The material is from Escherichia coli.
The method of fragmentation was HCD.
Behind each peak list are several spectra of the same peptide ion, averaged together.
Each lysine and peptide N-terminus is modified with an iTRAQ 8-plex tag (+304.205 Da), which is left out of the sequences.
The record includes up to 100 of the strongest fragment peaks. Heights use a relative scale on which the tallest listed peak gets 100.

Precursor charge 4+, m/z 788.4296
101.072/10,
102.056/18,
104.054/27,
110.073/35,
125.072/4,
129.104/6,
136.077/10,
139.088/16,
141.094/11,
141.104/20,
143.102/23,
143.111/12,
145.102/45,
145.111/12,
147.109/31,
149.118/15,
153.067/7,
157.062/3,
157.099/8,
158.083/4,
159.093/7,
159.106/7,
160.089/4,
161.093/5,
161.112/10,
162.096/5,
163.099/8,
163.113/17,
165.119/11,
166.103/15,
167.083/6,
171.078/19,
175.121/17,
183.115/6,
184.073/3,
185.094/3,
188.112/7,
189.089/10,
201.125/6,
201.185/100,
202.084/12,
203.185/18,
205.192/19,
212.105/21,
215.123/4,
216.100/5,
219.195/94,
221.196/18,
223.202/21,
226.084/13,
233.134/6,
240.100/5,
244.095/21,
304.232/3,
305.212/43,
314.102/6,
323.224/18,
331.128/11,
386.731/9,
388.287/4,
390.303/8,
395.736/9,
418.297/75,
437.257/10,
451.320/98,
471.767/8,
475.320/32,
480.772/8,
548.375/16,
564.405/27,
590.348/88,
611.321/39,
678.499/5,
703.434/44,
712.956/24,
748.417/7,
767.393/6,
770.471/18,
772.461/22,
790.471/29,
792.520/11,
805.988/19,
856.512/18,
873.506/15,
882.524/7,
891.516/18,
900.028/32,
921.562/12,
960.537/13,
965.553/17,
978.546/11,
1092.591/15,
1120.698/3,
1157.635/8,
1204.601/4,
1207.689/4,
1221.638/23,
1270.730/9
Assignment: IGDISTSNEMSTADAKEDLIK 0.99
Modified residues: only the fixed ones | Calculated monoisotopic mass: 3149.6894 Da | Protein's organism: Escherichia coli
What each peak is: [(451.320, "y(1) +K"), (564.405, "y(2) +I"), (792.520, "y(4) +DL"), (921.562, "y(5) +E"), (712.956, "y(7)++ +AK"), (770.471, "y(8)++ +D"), (805.988, "y(9)++ +A"), (856.512, "y(10)++ +T"), (900.028, "y(11)++ +S"), (965.553, "y(12)++ +M"), (418.297, "b(1) +I"), (475.320, "b(2) +G"), (590.348, "b(3) +D"), (703.434, "b(4) +I"), (790.471, "b(5) +S"), (891.516, "b(6) +T"), (978.546, "b(7) +S"), (1092.591, "b(8) +N"), (1221.638, "b(9) +E"), (772.461, "b(5)-H2O"), (873.506, "b(6)-H2O"), (960.537, "b(7)-H2O"), (1204.601, "b(9)-NH3"), (390.303, "a(1)"), (331.128, "internal-SNE"), (748.417, "internal-DAKE"), (102.056, "E immonium"), (104.054, "M immonium"), (305.212, "whole tag")]